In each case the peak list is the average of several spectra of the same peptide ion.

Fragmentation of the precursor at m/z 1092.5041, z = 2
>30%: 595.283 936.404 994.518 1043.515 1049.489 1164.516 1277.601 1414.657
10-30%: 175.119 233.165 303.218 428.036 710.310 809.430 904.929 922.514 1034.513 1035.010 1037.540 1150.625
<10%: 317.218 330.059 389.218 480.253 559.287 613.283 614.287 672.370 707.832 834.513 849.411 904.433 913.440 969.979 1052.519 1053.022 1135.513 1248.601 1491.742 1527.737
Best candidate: FIQS(+79.97)TLHLDIPEDYQER
Confidence: 0.55
Not ruled out: FIQST(+79.97)LHLDIPEDYQER, probability 0.40
Localization is not certain.
Protein: Methionine import ATP-binding protein MetN (metN, P30750)
Position in protein: 240-256
Fragment ions (first sequence): 175.12 y1, 595.28 y4, 710.31 y5, 936.40 y7, 1049.49 y8, 1164.52 y9, 1277.60 y10, 1414.66 y11, 707.83 y11++, 1527.74 y12, 389.22 b3, 1135.51 b9, 1248.60 b10, 849.41 y14-H3PO4++, 913.44 y15-H3PO4++, 969.98 y16-H3PO4++, 559.29 b5-H3PO4, 672.37 b6-H3PO4, 809.43 b7-H3PO4, 922.51 b8-H3PO4, 1037.54 b9-H3PO4, 1150.63 b10-H3PO4, 1491.74 b13-H3PO4, 233.17 a2, 1043.52 p-H3PO4++

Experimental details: organism=Escherichia coli. Acquired with HCD fragmentation.